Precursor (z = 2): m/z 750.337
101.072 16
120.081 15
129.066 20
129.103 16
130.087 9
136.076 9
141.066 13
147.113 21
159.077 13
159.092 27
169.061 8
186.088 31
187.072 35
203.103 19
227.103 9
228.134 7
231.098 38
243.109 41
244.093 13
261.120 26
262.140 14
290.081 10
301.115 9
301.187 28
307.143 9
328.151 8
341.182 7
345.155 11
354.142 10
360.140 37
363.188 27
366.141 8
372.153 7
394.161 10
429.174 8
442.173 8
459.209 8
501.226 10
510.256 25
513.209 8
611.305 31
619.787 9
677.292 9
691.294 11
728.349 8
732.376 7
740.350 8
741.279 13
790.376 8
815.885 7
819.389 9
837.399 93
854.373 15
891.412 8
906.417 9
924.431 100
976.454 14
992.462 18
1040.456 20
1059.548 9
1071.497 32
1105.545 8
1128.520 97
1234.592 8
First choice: ADGQGFSPETFTDK
Confidence in the match: confident, 99%
PTMs: none; Formula: C65H94N16O25; Calculated mass: 1498.6576 Da; Bonds covered: 12 of 13; Protein match: Calnexin-like (LOC116292589, A0A6P8HHA9); Protein positions: 185-198; Cleavage: one end was not made by the enzyme
Peak labels: 924.431 y(8), 1128.520 y(10), 837.399 y(7), 243.109 internal GQG, 231.098 internal ET, 187.072 b(2), 1071.497 y(9), 611.305 y(5), 186.088 internal GQ, 363.188 y(3), 510.256 y(4), 147.113 y(1), 203.103 internal ET-CO, 129.103 y(1)-H2O, 101.072 imm Q, 120.081 imm F, 262.140 y(2), 159.077 a(2), 244.093 b(3), 691.294 internal PETFTD, 354.142 b(4)-H2O, 301.115 internal DGQ, 906.417 y(8)-H2O, 130.087 y(1)-NH3, 227.103 internal PE, 619.787 y(11)-H2O++, 819.389 y(7)-H2O, 328.151 internal PET, 169.061 b(2)-H2O, 740.350 y(6), 429.174 b(5), 372.153 b(4)

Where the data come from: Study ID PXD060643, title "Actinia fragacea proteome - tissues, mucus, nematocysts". Species: Actinia fragacea. The sample: extract: SDT buffer protein extract, trypsin digest. The proteins underwent trypsin digestion. Fragmentation by HCD; spectra measured on Q Exactive HF.